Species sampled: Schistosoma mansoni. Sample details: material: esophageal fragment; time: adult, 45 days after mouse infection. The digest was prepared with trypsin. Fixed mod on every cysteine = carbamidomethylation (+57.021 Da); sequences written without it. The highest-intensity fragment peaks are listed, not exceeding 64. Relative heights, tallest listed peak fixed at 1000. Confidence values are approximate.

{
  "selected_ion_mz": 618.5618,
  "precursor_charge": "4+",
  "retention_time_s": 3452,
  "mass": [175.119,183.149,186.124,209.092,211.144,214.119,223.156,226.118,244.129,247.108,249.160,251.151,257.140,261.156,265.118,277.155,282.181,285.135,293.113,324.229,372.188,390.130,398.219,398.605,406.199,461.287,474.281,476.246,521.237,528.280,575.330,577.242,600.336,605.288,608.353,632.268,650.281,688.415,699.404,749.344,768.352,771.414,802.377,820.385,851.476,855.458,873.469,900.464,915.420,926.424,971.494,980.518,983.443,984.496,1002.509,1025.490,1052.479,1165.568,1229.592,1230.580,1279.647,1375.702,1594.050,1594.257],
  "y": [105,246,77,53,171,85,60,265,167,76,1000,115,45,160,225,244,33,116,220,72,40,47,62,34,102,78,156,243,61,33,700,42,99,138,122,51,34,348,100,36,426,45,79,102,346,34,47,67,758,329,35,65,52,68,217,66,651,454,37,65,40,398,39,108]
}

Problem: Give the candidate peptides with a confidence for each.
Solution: LYEYDKNVAPILHFYESQNK
Reliability: 99%
Lower-ranked matches: nothing close

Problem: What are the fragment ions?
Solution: y(2) = 261.156; y(4) = 476.246; y(5) = 605.288; y(6) = 768.352; y(7) = 915.420; y(8) = 1052.479; y(9) = 1165.568; y(11) = 1375.702; b(2) = 277.155; b(3) = 406.199; b(7) = 926.424; b(8) = 1025.490; y(2)-NH3 = 244.129; y(3)-NH3 = 372.188; a(2) = 249.160; internal-PI-CO = 183.149; internal-NV-CO = 186.124; internal-PI = 211.144; internal-NV = 214.119; internal-LH-CO = 223.156; internal-LH = 251.151; internal-HF-CO = 257.140; internal-YE-CO = 265.118; internal-API = 282.181; internal-HF = 285.135; internal-YE = 293.113; internal-PIL = 324.229; internal-LHF = 398.219; internal-PILH = 461.287; internal-YDKN = 521.237; internal-HFYE = 577.242; internal-PILHF = 608.353; internal-PILHFY = 771.414
Probably mixed in: KLQETVSSEYITWLR, 3+, precursor 618.33. Ions: y(1) = 175.119; y(3) = 474.281; y(4) = 575.330; b(5) = 600.336; y(5) = 688.415; b(6) = 699.404; y(6) = 851.476; b(8) = 873.469; y(7) = 980.518; b(9) = 1002.509